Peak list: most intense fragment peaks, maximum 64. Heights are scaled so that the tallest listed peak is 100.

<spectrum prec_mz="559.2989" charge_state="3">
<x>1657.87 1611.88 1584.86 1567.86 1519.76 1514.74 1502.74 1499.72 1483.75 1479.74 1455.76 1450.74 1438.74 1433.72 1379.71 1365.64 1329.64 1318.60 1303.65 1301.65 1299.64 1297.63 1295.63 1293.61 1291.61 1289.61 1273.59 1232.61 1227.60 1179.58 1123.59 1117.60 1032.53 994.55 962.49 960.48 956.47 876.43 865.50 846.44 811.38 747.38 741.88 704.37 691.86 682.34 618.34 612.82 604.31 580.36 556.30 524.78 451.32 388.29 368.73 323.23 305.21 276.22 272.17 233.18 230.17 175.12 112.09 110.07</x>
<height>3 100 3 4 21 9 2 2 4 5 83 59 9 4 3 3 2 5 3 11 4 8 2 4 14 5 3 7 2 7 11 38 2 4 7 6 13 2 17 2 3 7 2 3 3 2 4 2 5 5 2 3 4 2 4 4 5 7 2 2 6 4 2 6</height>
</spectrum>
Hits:
  (tmtpro)-M(ox)TEEEREK(tmtpro) [90%]
Elemental formula: C57[13C]14H120N14[15N]4O25S; Calculated monoisotopic mass: 1674.8744 Da; Intensity explained: 14%; Backbone bonds with an ion: 7 of 7; Organism: Python bivittatus
Ion assignments: 112.09 [Imm-R-NH3], 305.21 [intact tag], 368.73 [y3 2+], 451.32 [y1], 580.36 [y2], 604.31 [y7-NH3 2+], 612.82 [y7 2+], 618.34 [b3-CH4SO], 682.34 [b3], 747.38 [b4-CH4SO], 811.38 [b4], 865.50 [y4], 876.43 [b5-CH4SO], 994.55 [y5], 1032.53 [b6-CH4SO], 1123.59 [y6]

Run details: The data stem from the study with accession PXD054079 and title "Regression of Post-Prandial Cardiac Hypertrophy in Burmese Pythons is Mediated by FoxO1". The analysed material came from Python bivittatus. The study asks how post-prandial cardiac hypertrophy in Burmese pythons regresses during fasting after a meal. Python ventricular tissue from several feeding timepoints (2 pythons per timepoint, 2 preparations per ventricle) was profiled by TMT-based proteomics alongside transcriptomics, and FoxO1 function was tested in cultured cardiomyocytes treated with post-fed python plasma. Sample details: material: heart ventricle tissue; mixed: pooled feeding timepoints (TMT multiplex). The digestion used trypsin. Which instrument? Q Exactive HF-X. These are deconvoluted peaks, so an ion of higher charge, the precursor included, can appear at its 1+ m/z.